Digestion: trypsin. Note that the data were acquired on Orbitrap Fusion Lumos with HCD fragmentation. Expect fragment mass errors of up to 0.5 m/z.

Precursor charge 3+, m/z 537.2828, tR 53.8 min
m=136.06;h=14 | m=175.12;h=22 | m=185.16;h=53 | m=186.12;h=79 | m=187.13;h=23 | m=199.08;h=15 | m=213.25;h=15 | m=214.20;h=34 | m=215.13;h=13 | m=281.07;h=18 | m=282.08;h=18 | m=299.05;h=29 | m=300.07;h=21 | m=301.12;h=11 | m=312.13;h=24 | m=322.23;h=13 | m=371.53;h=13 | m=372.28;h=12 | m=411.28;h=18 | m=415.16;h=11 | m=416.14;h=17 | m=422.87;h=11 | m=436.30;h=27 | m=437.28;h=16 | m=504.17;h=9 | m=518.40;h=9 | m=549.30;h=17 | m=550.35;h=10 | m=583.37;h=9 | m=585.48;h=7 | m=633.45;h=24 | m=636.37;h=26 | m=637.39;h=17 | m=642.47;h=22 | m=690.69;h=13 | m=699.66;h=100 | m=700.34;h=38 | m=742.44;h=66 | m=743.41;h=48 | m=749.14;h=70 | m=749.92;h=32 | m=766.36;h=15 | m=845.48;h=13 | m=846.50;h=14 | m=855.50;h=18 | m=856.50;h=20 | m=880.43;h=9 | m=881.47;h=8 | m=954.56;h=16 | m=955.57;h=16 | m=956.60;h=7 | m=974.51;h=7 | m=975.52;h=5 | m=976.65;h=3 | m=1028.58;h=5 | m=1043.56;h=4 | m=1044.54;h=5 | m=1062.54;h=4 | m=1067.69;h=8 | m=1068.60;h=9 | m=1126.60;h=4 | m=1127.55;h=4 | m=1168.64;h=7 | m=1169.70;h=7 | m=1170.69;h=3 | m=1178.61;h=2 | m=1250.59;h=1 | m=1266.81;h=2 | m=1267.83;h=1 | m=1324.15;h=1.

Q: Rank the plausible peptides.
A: LVDRVFDESLNFR
Certainty: 99%

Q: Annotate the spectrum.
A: y11(2+) 699.66 | y12(2+) 749.14 | a2 185.16 | y3 436.30 | y5 636.37 | y1 175.12 | y4 549.30 | b2 213.25 | y2 322.23 | b7 845.48 | y7 880.43 | b5 583.37 | b8 974.51 | b9-NH3 1044.54 | b8 M+1 975.52 | b9-H2O 1043.56 | y9 1126.60

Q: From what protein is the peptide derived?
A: Centrosomal protein of 170 kDa (Cep170, Q6A065), residues 1354 to 1366.

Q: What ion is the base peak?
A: The annotation at m/z 699.66 is y11(2+), which stands for the last 11 residues (DRVFDESLNFR), charge 2+.

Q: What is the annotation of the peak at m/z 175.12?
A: The ion observed at m/z 175.12 is y1. It represents the last residue (R), charge 1+.